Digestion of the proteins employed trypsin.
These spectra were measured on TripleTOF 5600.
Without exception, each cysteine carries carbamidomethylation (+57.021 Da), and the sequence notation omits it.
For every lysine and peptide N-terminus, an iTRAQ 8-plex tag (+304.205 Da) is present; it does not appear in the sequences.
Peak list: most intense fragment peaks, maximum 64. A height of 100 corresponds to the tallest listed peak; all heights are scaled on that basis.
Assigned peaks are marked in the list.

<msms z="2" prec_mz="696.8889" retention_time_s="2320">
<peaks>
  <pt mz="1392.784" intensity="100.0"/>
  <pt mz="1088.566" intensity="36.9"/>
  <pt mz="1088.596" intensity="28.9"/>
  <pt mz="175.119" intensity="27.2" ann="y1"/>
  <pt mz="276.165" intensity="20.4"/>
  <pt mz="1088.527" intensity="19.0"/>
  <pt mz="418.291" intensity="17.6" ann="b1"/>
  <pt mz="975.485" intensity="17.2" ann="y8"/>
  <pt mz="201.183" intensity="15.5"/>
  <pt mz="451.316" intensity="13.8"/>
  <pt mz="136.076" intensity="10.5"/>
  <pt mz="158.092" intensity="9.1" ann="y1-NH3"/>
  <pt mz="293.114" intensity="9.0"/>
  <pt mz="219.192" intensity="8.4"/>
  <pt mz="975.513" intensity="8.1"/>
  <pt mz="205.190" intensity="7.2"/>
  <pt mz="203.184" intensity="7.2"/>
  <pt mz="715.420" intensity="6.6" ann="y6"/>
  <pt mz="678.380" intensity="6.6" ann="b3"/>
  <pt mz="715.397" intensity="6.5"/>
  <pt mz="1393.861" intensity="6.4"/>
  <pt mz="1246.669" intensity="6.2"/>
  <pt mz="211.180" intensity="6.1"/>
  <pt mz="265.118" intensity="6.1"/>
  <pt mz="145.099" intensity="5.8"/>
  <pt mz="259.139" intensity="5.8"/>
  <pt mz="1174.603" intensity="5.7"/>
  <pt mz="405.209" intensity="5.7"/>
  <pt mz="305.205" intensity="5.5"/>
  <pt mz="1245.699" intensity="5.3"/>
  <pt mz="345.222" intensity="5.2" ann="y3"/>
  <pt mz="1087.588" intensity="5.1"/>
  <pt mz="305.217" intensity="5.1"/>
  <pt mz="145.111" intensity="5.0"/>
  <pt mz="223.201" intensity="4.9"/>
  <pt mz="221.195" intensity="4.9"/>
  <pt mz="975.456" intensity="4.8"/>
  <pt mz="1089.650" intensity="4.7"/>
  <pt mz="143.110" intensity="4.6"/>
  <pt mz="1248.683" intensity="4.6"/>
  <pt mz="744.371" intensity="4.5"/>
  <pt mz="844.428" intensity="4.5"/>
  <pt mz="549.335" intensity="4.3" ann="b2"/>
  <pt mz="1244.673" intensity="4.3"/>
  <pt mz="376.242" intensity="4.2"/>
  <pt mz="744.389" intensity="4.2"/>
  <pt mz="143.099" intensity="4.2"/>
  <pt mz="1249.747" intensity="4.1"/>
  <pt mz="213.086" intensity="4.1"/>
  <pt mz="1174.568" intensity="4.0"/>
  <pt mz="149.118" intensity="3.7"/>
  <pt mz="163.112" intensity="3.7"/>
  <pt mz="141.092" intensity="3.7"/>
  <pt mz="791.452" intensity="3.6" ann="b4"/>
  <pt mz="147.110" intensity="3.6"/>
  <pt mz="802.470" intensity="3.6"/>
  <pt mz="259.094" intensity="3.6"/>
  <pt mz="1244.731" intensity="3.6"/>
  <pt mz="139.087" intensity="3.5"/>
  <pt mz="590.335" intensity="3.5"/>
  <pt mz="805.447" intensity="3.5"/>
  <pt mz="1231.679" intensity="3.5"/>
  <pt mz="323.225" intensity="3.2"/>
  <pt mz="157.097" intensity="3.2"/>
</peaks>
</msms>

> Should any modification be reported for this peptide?
Modifications to report: none.

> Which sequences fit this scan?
{"LMELQEAVR": 0.99}

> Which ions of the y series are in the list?
y1, y3, y6 and y8.

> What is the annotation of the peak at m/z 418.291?
Identity of m/z 418.291: b1 - the first residue (L), charge 1+.

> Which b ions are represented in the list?
b1, b2, b3 and b4.

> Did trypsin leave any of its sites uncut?
Zero.